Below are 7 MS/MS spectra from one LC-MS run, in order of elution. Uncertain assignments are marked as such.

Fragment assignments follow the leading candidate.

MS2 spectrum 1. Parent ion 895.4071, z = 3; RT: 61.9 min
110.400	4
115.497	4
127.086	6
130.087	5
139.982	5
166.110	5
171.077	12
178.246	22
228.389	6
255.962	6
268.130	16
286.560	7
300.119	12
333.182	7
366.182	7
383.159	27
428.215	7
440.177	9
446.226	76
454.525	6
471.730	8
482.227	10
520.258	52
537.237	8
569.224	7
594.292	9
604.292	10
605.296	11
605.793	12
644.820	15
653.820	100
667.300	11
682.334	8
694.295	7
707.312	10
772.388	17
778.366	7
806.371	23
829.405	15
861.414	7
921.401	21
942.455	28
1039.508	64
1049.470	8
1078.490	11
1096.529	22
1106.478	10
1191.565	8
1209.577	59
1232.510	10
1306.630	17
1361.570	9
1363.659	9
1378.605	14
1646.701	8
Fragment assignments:
130.09 y1-NH3
171.08 internal P(ox)G
268.13 internal P(ox)GP
300.12 internal P(ox)GE
333.18 y3
383.16 internal P(ox)GPD
428.22 y4-H2O
440.18 internal P(ox)GPDG
446.23 y4
471.73 y10^2
482.23 internal PP(ox)GVD
520.26 y11^2
604.29 y6
605.30 y13^2
605.79 y13^2+i
644.82 y14-H2O^2
653.82 y14^2
682.33 y15^2
772.39 y8
829.41 y9
942.46 y10
1039.51 y11
1049.47 b12
1078.49 y24-H2O^2
1096.53 y12
1106.48 b13
1191.57 y13-H2O
1209.58 y13
1306.63 y14
1361.57 b16-NH3
1363.66 y15
1378.61 b16
Interpretation: GAP(ox)GPDGPP(ox)GVDGQSGPP(ox)GPP(ox)GPAGTP(ox)GEK (confidence 30%)
Measured neutral mass: 2683.199 Da

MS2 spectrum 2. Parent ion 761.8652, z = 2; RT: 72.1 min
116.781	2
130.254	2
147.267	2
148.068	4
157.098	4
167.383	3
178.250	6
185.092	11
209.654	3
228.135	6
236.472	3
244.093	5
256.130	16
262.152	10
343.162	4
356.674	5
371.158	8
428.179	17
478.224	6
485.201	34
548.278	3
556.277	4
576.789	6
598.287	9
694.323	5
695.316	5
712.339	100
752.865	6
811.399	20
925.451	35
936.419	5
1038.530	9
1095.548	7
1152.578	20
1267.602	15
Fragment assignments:
157.10 a2
185.09 b2
228.14 a3
244.09 internal ADG
256.13 b3
262.15 y2
343.16 a4
371.16 b4
428.18 b5
478.22 y4
485.20 b6
548.28 y10^2
576.79 y11^2
598.29 b7
694.32 b8-H2O
695.32 y6-NH3
712.34 b8
752.87 prec-H2O^2
811.40 b9
925.45 y8
1038.53 y9
1095.55 y10
1152.58 y11
1267.60 y12
Interpretation: (fo)-GVADGGINVPHSESR (confidence 90%)
Mods: formylation on the N-terminus
Precursor error: -0.9 ppm
Backbone bonds with an ion: 10 of 14
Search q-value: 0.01
Taxon: Caenorhabditis elegans
Measured neutral mass: 1521.716 Da
Order taken from the database: G1-V2, P10-H11, S12-E13, S14-R15

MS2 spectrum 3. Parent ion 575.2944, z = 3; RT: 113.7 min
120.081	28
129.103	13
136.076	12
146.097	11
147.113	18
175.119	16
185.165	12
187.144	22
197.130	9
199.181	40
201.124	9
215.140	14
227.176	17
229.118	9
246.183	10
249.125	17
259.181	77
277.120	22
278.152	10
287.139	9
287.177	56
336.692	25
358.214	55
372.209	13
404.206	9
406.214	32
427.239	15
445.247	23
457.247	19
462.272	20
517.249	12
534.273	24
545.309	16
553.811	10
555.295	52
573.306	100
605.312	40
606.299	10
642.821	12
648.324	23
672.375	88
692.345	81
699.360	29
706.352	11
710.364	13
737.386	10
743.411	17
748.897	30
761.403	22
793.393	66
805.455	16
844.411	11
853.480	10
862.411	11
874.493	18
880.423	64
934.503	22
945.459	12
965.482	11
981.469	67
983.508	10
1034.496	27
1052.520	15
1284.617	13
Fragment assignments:
120.08 F immonium
129.10 y1-H2O
147.11 y1
246.18 y2
259.18 a2
287.18 b2
358.21 b3
406.21 y3
427.24 b4-H2O
445.25 b4
517.25 y4-NH3
534.27 y4
545.31 a5
555.30 b5-H2O
573.31 b5
605.31 y5
672.38 b6
692.35 y6
743.41 b7
793.39 y7
862.41 y8-H2O
880.42 y8
981.47 y9
1034.50 y10-H2O
1052.52 y10
Interpretation: (+26)-LFASQVATSTSAQC(cam)VK (confidence 90%)
Mods: an acetaldehyde adduct on the N-terminus and carbamidomethylation on C14
Precursor error: +0.2 ppm
Backbone bonds with an ion: 14 of 15
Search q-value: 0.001
Taxon: Caenorhabditis elegans
Measured neutral mass: 1722.861 Da
Order taken from the database: L1-F2

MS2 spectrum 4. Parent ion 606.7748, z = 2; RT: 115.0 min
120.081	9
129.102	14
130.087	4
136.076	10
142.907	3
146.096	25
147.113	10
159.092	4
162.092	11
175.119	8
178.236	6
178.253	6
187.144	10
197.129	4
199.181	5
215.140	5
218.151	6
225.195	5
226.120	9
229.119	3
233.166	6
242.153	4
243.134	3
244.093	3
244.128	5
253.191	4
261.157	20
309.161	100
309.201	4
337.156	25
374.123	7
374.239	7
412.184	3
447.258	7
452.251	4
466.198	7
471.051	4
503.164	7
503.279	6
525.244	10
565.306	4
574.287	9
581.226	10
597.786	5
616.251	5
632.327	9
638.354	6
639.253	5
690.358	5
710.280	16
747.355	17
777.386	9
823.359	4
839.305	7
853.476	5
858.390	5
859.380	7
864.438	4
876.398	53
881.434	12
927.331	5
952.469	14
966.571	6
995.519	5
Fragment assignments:
120.08 F immonium
129.10 y1-H2O
130.09 y1-NH3
136.08 Y immonium
147.11 y1
162.09 a1
215.14 internal EL-CO
243.13 internal EL
244.13 y2-NH3
261.16 y2
309.16 a2
337.16 b2
374.12 internal EDE
374.24 y3
466.20 b3
503.16 internal EDEE
503.28 y4
581.23 b4
632.33 y5
710.28 b5
747.36 y6
839.31 b6
858.39 y7-H2O
859.38 y7-NH3
876.40 y7
Interpretation: (+26)-YFEDEELNK (confidence 65%)
Measured neutral mass: 1211.535 Da

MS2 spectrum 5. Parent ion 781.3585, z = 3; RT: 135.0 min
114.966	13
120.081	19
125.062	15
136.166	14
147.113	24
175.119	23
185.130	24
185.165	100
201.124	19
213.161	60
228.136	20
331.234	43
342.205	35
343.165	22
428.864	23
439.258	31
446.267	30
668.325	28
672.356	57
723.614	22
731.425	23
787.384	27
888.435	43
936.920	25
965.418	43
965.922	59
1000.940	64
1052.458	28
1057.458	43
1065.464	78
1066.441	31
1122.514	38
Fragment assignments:
147.11 y1
185.13 internal AL
185.17 a2
213.16 b2
228.14 internal GGL
331.23 y3
342.21 b3
446.27 y4
731.43 y7
936.92 y17^2
965.42 y18^2
965.92 y18^2+i
1000.94 y19^2
1065.46 y20^2
Interpretation: VLEAGGLDC(cam)DMENANSVVDALK and a sodium ion in place of a proton (+21.982 Da), position not fixed by the fragments (confidence 40%)
Measured neutral mass: 2341.054 Da

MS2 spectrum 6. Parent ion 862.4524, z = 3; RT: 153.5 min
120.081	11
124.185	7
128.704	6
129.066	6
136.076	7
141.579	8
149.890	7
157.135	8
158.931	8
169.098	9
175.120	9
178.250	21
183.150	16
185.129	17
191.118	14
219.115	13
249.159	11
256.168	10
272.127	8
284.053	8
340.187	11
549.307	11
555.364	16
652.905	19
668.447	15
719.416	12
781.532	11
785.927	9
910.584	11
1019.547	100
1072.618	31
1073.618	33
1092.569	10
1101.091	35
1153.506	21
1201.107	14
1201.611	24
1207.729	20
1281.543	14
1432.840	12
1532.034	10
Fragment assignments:
136.08 Y immonium
157.14 a2
175.12 y1
185.13 b2
256.17 b3
272.13 internal AAE
555.36 y5
652.91 y12^2
668.45 y6
781.53 y7
910.58 y8
1019.55 y18^2
1092.57 y19-NH3^2
1101.09 y19^2
1153.51 b10
1201.11 y21^2
1201.61 y21^2+i
1207.73 y11
1281.54 b11
1432.84 y13
Interpretation: LAAEYPIEEDQPPSLEILVPIAR and a sodium ion in place of a proton (+21.982 Da), position not fixed by the fragments (confidence 90%)
Taxon: Caenorhabditis elegans
Measured neutral mass: 2584.335 Da

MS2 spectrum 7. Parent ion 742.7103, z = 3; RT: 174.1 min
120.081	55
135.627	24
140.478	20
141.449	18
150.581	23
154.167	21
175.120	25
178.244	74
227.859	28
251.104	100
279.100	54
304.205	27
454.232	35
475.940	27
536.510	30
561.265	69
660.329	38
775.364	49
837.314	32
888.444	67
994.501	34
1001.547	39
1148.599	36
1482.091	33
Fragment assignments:
120.08 F immonium
175.12 y1
251.10 a2
279.10 b2
454.23 internal PAVDA
561.27 y5
660.33 y6
775.36 y7
888.44 y8
1148.60 y10
Interpretation: DYFPAVDAVVFLIDVADAER with an M+1 precursor (confidence 90%)
Mods: none
Backbone bonds with an ion: 7 of 19
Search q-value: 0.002
Taxon: Caenorhabditis elegans
Measured neutral mass: 2225.109 Da (M+1 peak)
Order taken from the database: D1-Y2, F3-V10, F11-L12, A16-E19

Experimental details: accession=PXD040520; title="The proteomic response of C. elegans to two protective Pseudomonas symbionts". The material is from Caenorhabditis elegans. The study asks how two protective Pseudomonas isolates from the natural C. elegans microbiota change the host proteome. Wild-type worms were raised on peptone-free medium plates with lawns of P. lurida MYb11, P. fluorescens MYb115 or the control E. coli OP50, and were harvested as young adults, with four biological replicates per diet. Recorded for this sample: material: whole body; genotype: wild type; treatment: Escherichia coli OP50 (control); time: 12 h post L4 (young adult); medium: peptone-free medium plates. The proteins were cleaved with trypsin. MS/MS on Orbitrap Fusion Lumos, fragmentation by HCD.